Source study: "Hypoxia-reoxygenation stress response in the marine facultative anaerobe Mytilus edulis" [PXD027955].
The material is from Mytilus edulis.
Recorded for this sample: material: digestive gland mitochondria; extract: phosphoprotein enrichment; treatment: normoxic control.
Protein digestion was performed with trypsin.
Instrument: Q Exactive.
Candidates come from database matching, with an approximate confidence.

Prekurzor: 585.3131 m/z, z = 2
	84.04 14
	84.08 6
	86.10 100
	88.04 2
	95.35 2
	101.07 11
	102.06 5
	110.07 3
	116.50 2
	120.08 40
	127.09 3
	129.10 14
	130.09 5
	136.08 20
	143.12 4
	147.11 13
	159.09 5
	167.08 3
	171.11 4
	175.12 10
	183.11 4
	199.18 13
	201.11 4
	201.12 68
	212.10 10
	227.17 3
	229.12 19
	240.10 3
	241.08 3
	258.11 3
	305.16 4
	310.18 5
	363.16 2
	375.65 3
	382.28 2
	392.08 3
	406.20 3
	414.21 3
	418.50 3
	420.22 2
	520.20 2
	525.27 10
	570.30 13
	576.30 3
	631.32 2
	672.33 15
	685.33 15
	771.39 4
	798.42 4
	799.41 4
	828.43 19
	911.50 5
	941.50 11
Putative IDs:
#1 DILGVFSQYK, 0.99
Chemical formula: C55H84N12O16
Calculated monoisotopic mass: 1168.6128 Da
Error: -1.0 ppm
Intensity explained: 77%
Bonds covered: 7 of 9
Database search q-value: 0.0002
Observed mass: 1168.612 Da
Stretches of unproven order: D1-I2, S7-Q8
Ion assignments:
	84.04 14 <imm(Q-NH3)>
	84.08 6 <imm(K-NH3)>
	86.10 100 <imm(L/I)>
	88.04 2 <a1>
	95.35 2 <none>
	101.07 11 <imm(Q)>
	102.06 5 <none>
	110.07 3 <none>
	116.50 2 <none>
	120.08 40 <imm(F)>
	127.09 3 <none>
	129.10 14 <y1-H2O>
	130.09 5 <y1-NH3>
	136.08 20 <imm(Y)>
	143.12 4 <int(LG-CO)>
	147.11 13 <y1>
	159.09 5 <none>
	167.08 3 <none>
	171.11 4 <int(LG)>
	175.12 10 <none>
	183.11 4 <none>
	199.18 13 <int(IL-CO)>
	201.11 4 <none>
	201.12 68 <a2>
	212.10 10 <none>
	227.17 3 <int(IL)>
	229.12 19 <b2>
	240.10 3 <none>
	241.08 3 <none>
	258.11 3 <none>
	305.16 4 <none>
	310.18 5 <y2>
	363.16 2 <int(FSQ)>
	375.65 3 <none>
	382.28 2 <none>
	392.08 3 <none>
	406.20 3 <y7-NH3²⁺>
	414.21 3 <none>
	418.50 3 <none>
	420.22 2 <y3-H2O>
	520.20 2 <none>
	525.27 10 <y4>
	570.30 13 <none>
	576.30 3 <precursor-H2O²⁺>
	631.32 2 <none>
	672.33 15 <y5>
	685.33 15 <none>
	771.39 4 <y6>
	798.42 4 <none>
	799.41 4 <none>
	828.43 19 <y7>
	911.50 5 <none>
	941.50 11 <y8>
Probably co-isolated: QELLDTFFR (2+, m/z 584.80): 175.12 y1, 258.11 b2, 570.30 y4, 685.33 y5, 798.42 y6, 911.50 y7